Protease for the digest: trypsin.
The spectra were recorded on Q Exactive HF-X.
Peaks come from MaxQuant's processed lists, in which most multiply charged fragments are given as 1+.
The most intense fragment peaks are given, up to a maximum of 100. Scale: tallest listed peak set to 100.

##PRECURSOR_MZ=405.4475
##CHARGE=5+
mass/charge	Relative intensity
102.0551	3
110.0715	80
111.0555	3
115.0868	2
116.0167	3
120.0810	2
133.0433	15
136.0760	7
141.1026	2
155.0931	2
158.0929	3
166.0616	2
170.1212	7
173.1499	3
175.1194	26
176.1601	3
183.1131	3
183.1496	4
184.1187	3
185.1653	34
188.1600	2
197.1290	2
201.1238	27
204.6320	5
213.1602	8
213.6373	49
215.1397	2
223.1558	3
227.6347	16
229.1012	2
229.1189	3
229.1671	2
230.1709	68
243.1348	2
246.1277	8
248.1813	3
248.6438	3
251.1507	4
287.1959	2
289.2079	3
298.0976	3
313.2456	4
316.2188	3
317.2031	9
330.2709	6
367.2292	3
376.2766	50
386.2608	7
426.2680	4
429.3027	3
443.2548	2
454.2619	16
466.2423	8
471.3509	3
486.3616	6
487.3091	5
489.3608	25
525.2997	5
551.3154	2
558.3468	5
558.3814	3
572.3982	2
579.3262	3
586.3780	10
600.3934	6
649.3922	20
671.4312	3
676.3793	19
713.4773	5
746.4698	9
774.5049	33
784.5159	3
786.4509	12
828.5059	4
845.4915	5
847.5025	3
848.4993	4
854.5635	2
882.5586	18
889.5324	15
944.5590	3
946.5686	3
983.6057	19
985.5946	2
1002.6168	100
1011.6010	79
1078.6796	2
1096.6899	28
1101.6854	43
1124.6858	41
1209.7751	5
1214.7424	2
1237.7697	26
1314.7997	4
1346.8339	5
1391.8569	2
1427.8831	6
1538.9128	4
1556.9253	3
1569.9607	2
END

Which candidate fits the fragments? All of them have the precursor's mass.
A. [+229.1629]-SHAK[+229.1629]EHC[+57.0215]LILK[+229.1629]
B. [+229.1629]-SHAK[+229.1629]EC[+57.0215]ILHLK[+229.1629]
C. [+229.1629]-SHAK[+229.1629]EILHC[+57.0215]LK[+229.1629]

C, peptide [+229.1629]-SHAK[+229.1629]EILHC[+57.0215]LK[+229.1629].

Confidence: 99%
Ion assignments: 376.2766 is y1; 489.3608 is y2; 649.3922 is y3; 786.4509 is y4; 1569.9607 is y9; 317.2031 is b1; 454.2619 is b2; 227.6347 is b2^2; 525.2997 is b3; 882.5586 is b4; 1011.6010 is b5; 1124.6858 is b6; 1237.7697 is b7; 471.3509 is y2-18; 845.4915 is y10-17^2; 289.2079 is a1; 426.2680 is a2; 854.5635 is a4; 983.6057 is a5; 1096.6899 is a6; 1209.7751 is a7; 558.3468 is internal AK[+229.1629]E; 600.3934 is internal K[+229.1629]EI; 671.4312 is internal AK[+229.1629]EI; 713.4773 is internal K[+229.1629]EIL; 102.0551 is imm E; 110.0715 is imm H; 133.0433 is imm C(cam); 230.1709 is tag ion